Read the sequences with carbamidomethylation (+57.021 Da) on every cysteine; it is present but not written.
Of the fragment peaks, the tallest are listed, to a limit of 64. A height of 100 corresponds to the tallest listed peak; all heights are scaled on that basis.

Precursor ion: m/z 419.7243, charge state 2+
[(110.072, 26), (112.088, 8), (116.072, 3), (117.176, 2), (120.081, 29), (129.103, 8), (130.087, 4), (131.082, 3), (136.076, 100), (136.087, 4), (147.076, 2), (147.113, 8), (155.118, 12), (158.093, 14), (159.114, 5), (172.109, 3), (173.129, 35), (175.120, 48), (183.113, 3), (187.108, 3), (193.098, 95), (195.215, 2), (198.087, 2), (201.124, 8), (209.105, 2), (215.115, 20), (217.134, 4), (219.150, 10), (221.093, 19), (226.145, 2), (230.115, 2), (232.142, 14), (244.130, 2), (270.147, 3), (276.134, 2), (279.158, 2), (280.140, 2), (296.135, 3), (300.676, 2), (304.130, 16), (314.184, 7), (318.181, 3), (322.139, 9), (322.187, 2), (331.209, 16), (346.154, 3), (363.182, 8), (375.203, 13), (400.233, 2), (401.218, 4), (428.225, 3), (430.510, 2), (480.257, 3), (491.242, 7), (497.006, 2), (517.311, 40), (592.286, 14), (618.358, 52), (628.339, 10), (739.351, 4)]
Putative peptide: GYTVSVGR
Probability correct: 0.99
Modified residues: none; Calculated mass: 837.4345 Da; Precursor mass error: -0.5 ppm; Backbone bonds with an ion: 5 of 7; Protein: Aspartate-semialdehyde dehydrogenase (hom-1, Q7SF95); Protein positions: 314-321; Protein's organism: Neurospora crassa; Observed mass: 837.434 Da; Residues the ladder does not order: G1-Y2, V4-S5
Fragment matches:
* 112.088 = imm R-NH3
* 136.076 = imm Y
* 158.093 = y1-NH3
* 159.114 = internal VS-CO
* 173.129 = internal TV-CO
* 175.120 = y1
* 183.113 = internal TV-H2O
* 187.108 = internal VS
* 193.098 = a2
* 201.124 = internal TV
* 215.115 = y2-NH3
* 221.093 = b2
* 232.142 = y2
* 244.130 = internal SVG
* 300.676 = y6-H2O 2+
* 304.130 = b3-H2O
* 314.184 = y3-NH3
* 322.139 = b3
* 331.209 = y3
* 400.233 = y4-H2O
* 401.218 = y4-NH3
* 517.311 = y5
* 618.358 = y6

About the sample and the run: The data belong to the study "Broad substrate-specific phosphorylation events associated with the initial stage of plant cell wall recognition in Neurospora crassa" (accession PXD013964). Species sampled: Neurospora crassa. The sample: strain: FGSC 2489; genotype: wild type; medium: Vogel's salts, pre-grown on 2% sucrose; treatment: cellobiose; dose: 0.5%; time: 2 minute. The protein sample was treated with trypsin for digestion. Data acquired on Q Exactive.